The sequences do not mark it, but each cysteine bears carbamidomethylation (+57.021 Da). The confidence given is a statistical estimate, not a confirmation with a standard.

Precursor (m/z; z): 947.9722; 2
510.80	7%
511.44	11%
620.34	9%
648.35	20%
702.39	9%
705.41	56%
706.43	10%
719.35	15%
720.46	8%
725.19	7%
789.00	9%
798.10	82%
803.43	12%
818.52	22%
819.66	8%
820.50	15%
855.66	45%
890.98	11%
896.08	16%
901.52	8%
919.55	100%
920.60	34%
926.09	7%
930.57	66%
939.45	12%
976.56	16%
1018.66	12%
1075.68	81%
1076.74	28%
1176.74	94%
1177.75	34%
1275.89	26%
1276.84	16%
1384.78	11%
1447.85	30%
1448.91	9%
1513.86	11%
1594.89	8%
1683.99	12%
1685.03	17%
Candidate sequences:
1. NADFGDVTGVTLGHEGIGK[Label:13C(6)15N(2)] | near certain, 99%
Mass error: -0.7 ppm
Backbone bonds with an ion: 15 of 18
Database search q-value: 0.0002
Source protein: Alcohol dehydrogenase (adh, Q99W07)
Taxon: Staphylococcus aureus
Ions assigned: y9 919.55, y12 1176.74, y16++ 798.10, y11 1075.68, y7 705.41, y17++ 855.66, y9 isotope 920.60, y12 isotope 1177.75, y15 1447.85, y11 isotope 1076.74, y13 1275.89, y8 818.52, y6 648.35, y13 isotope 1276.84, b10 976.56, b8 820.50, b7 719.35, y10 1018.66, b17 1683.99, b8-NH3 803.43, b15 1513.86, y5 511.44, y18++ 890.98, b14 1384.78, y7 isotope 706.43, b6 620.34, y16-H2O++ 789.00, b7-NH3 702.39, y15 isotope 1448.91, b7 isotope 720.46, y9-H2O 901.52, y16 1594.89, y8 isotope 819.66

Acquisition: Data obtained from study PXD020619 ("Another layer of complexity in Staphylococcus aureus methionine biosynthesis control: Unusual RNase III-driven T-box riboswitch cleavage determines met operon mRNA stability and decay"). Origin (species): Staphylococcus aureus subsp. aureus str. Newman. The sample: strain: Newman; material: cells; medium: chemically defined medium without methionine; treatment: methionine addition after methionine deprivation; dose: 10 mM methionine. Proteins were digested with trypsin. Fragment tolerance: 0.5 m/z.